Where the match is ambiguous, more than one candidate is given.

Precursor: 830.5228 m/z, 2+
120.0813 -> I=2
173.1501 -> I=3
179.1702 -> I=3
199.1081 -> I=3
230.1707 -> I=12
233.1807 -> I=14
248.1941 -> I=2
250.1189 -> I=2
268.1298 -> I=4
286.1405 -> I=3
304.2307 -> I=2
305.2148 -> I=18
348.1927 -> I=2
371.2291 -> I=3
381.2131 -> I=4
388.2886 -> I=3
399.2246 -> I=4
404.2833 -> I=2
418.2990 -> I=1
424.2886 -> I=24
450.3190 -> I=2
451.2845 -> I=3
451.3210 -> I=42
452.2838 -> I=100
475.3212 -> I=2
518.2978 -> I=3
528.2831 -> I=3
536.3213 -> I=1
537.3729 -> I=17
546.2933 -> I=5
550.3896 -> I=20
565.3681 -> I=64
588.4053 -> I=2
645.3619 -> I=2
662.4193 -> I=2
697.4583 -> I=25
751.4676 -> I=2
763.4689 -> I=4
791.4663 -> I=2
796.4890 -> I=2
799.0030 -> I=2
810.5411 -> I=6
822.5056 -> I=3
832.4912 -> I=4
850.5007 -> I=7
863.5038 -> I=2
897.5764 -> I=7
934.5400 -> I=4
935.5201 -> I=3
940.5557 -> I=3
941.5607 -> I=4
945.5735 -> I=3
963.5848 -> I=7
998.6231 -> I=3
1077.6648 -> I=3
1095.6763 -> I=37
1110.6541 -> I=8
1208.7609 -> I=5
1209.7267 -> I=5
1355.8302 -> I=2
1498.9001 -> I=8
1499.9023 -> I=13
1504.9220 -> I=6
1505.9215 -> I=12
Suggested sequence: [TMTpro]-FIPTSIFVK[TMTpro]
Confidence: confident
Also possible: none close
Molecular formula: C69[13C]14H132N12[15N]4O18
Bonds covered: 8 of 8
Protein match: Trafficking protein particle complex subunit 11 (TRAPPC11, Q7Z392)
Protein positions: 1111-1119
Species: Homo sapiens
Ions assigned: Imm-F = 120.0813, int PT = 199.1081, int PTS-H2O = 268.1298, int PTS = 286.1405, intact tag = 305.2148, int SIF = 348.1927, int IPTS = 399.2246, a1 = 424.2886, y1 = 451.3210, b1 = 452.2838, a2 = 537.3729, int PTSIF = 546.2933, y2 = 550.3896, b2 = 565.3681, int PTSIFV = 645.3619, b3 = 662.4193, y3 = 697.4583, b4 = 763.4689, y4 = 810.5411, a5 = 822.5056, b5-H2O = 832.4912, b5 = 850.5007, y5 = 897.5764, b6-H2O = 945.5735, b6 = 963.5848, y6 = 998.6231, y7-H2O = 1077.6648, y7 = 1095.6763, b7 = 1110.6541, y8 = 1208.7609, b8 = 1209.7267

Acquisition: The biological material was derived from Homo sapiens. Sample details: material: cells; health: childhood B cell precursor acute lymphoblastic leukemia; extract: soluble protein after heat treatment; fraction: 56. Protein cleavage by trypsin. These are HCD spectra acquired on Q Exactive HF.